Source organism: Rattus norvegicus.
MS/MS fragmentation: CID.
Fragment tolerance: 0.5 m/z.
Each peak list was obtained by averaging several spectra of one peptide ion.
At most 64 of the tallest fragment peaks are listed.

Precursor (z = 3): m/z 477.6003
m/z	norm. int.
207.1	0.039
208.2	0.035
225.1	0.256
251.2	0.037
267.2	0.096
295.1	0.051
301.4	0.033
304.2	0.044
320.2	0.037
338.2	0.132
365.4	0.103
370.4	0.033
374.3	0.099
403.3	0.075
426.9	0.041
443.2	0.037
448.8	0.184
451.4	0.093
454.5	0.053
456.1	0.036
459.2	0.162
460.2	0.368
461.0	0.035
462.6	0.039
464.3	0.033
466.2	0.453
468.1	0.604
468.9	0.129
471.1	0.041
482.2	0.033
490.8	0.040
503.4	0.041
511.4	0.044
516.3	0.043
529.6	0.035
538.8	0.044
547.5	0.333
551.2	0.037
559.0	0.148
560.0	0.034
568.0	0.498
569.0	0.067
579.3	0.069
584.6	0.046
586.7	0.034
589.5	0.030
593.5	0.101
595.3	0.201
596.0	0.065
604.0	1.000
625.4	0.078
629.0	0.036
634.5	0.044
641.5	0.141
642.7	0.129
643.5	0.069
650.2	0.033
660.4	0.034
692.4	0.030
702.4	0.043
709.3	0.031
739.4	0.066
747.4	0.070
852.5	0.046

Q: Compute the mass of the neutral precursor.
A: 1429.779 Da, found by subtracting 1.00728 from the m/z and multiplying the difference by 3.

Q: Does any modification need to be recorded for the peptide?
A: No, none.

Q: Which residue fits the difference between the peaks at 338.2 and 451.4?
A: The match is leucine or isoleucine (L/I): gap 113.2, residue mass 113.1.

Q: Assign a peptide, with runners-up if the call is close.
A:
1. SHLLQLNNHQVK (confidence 99%)

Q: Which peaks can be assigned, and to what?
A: 604.0 y10++, 547.5 y9++, 225.1 b2, 448.8 y11+++, 338.2 b3, 365.4 y9+++, 593.5 b10++, 374.3 y3, 451.4 b4, 625.4 y5, 579.3 b5, 739.4 y6, 852.5 y7, 511.4 y4, 426.9 y7++, 490.8 y8++, 207.1 b2-H2O, 320.2 b3-H2O, 370.4 y6++, 692.4 b6

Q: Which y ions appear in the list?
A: y3, y4, y5, y6, y7, y8, y9, y10 and y11.

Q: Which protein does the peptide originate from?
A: Complement C4 (C4, P08649), residues 1336 to 1347.

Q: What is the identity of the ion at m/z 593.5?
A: For m/z 593.5, the assignment is b10++: the first 10 residues (SHLLQLNNHQ), charge 2+.